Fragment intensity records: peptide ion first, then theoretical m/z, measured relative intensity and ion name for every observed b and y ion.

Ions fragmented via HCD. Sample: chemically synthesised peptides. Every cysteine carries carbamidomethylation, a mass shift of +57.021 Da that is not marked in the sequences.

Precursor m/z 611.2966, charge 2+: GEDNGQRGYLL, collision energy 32
[132.102, 32] y(1)
[187.071, 39] b(2)
[245.186, 45] y(2)
[302.098, 13] b(3)
[379.165, 1] b(7)++
[407.676, 2] b(8)++
[473.163, 2] b(5)
[489.207, 7] b(9)++
[621.372, 14] y(5)
[749.430, 12] y(6)
[757.322, 15] b(7)
[806.452, 41] y(7)
[814.344, 19] b(8)
[920.495, 30] y(8)
[977.407, 100] b(9)
[1035.522, 53] y(9)
[1090.491, 29] b(10)

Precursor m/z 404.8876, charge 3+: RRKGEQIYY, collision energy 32
[182.081, 36] y(1)
[221.156, 1] b(3)++
[249.667, 1] b(4)++
[313.210, 1] b(2)
[314.188, 22] b(5)++
[345.145, 6] y(2)
[378.217, 100] b(6)++
[434.759, 44] b(7)++
[516.291, 20] b(8)++
[627.369, 2] b(5)
[755.427, 6] b(6)
[868.511, 2] b(7)

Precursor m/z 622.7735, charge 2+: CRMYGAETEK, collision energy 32
[147.113, 98] y(1)
[276.155, 29] y(2)
[317.139, 11] b(2)
[377.203, 43] y(3)
[434.676, 9] b(7)++
[485.199, 9] b(8)++
[506.246, 9] y(4)
[577.283, 30] y(5)
[611.243, 8] b(4)
[634.304, 11] y(6)
[668.264, 12] b(5)
[739.301, 46] b(6)
[797.368, 10] y(7)
[868.344, 100] b(7)
[928.408, 9] y(8)
[969.392, 37] b(8)
[1098.434, 90] b(9)

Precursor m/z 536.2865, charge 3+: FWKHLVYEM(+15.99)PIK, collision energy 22
[147.113, 16] y(1)
[300.158, 4] b(4)++
[334.155, 19] b(2)
[356.700, 33] b(5)++
[357.250, 6] y(3)
[398.699, 11] y(6)++
[406.234, 100] b(6)++
[448.233, 6] y(7)++
[462.250, 2] b(3)
[487.766, 16] b(7)++
[504.285, 10] y(4)
[504.775, 9] y(8)++
[552.287, 8] b(8)++
[599.309, 14] b(4)
[625.805, 14] b(9)++
[633.328, 17] y(5)
[637.352, 58] y(10)++
[674.331, 5] b(10)++
[712.393, 16] b(5)
[730.392, 22] y(11)++
[796.391, 83] y(6)
[811.461, 7] b(6)
[895.459, 17] y(7)
[1008.543, 2] y(8)

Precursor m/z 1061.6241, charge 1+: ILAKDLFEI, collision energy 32
[227.175, 36] b(2)
[298.213, 23] b(3)
[426.307, 13] b(4)
[541.334, 100] b(5)
[654.419, 60] b(6)
[764.419, 23] y(6)
[801.487, 40] b(7)
[835.456, 23] y(7)
[930.529, 35] b(8)
[948.540, 10] y(8)

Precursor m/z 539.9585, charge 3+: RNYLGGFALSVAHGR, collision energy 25
[175.119, 1] y(1)
[185.103, 1] y(3)++
[220.622, 1] y(4)++
[232.140, 1] y(2)
[270.156, 1] y(5)++
[302.664, 1] b(5)++
[313.672, 3] y(6)++
[331.174, 1] b(6)++
[369.199, 3] y(3)
[370.214, 3] y(7)++
[404.709, 2] b(7)++
[405.733, 2] y(8)++
[434.215, 1] b(3)
[440.227, 11] b(8)++
[440.236, 11] y(4)
[479.267, 1] y(9)++
[496.769, 2] b(9)++
[507.778, 1] y(10)++
[536.288, 1] y(11)++
[539.305, 6] y(5)
[540.285, 100] b(10)++
[547.299, 1] b(4)
[604.320, 1] b(5)
[625.338, 1] b(12)++
[626.337, 11] y(6)
[661.342, 3] b(6)
[693.867, 1] b(13)++
[722.378, 1] b(14)++
[731.383, 1] y(14)++
[739.421, 3] y(7)
[808.410, 4] b(7)
[810.458, 1] y(8)
[879.447, 7] b(8)
[992.531, 1] b(9)
[1079.563, 1] b(10)
[1178.632, 1] b(11)
[1249.669, 1] b(12)

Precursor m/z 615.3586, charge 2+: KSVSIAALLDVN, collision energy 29
[133.061, 31] y(1)
[216.134, 1] b(2)
[232.129, 15] y(2)
[315.203, 4] b(3)
[329.200, 5] b(7)++
[347.156, 5] y(3)
[385.742, 14] b(8)++
[402.235, 2] b(4)
[442.284, 13] b(9)++
[460.240, 5] y(4)
[499.798, 22] b(10)++
[515.319, 18] b(5)
[549.332, 2] b(11)++
[573.324, 3] y(5)
[586.356, 14] b(6)
[657.393, 42] b(7)
[715.398, 1] y(7)
[770.477, 60] b(8)
[883.561, 26] b(9)
[998.588, 100] b(10)
[1097.656, 13] b(11)

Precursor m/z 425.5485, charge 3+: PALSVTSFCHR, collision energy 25
[156.593, 3] y(2)++
[169.097, 58] b(2)
[175.119, 18] y(1)
[236.608, 8] y(3)++
[282.181, 29] b(3)
[310.142, 27] y(4)++
[312.178, 25] y(2)
[353.658, 35] y(5)++
[369.213, 24] b(4)
[404.182, 46] y(6)++
[453.716, 26] y(7)++
[468.282, 18] b(5)
[472.209, 81] y(3)
[497.232, 63] y(8)++
[553.774, 82] y(9)++
[569.329, 5] b(6)
[589.293, 66] y(10)++
[619.277, 68] y(4)
[656.361, 6] b(7)
[706.309, 100] y(5)
[807.357, 68] y(6)
[906.425, 13] y(7)
[993.457, 24] y(8)